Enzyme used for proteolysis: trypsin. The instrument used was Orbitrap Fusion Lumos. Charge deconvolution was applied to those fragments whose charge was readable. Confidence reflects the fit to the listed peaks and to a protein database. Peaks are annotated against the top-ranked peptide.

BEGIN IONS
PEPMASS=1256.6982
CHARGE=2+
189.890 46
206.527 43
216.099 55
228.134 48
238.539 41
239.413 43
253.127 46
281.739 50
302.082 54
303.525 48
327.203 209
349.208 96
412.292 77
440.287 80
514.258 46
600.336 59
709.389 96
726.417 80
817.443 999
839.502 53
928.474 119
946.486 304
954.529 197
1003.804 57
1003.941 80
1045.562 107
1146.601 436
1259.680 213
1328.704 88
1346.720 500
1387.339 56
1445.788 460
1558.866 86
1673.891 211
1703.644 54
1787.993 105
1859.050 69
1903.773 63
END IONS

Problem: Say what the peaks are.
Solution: y3 (349.208); y8 (817.443); y9 (946.486); y10 (1045.562); y11 (1146.601); y12 (1259.680); y13 (1346.720); y14 (1445.788); y15 (1558.866); y16 (1673.891); b3 (327.203); b4 (440.287); b7 (726.417); b8 (839.502); b9 (954.529); y9-H2O (928.474); y13-H2O (1328.704); b7-NH3 (709.389); a4 (412.292); internal-NT (216.099); internal-NI (228.134)

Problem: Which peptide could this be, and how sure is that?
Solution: IVNINTALDIVSLTVEPGNTVTTK
Match confidence: very high

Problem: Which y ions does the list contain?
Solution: y3, y8, y9, y10, y11, y12, y13, y14, y15 and y16.

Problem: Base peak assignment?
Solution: m/z: 817.443 | Ion: y8 | Description: the last 8 residues (PGNTVTTK), charge 1+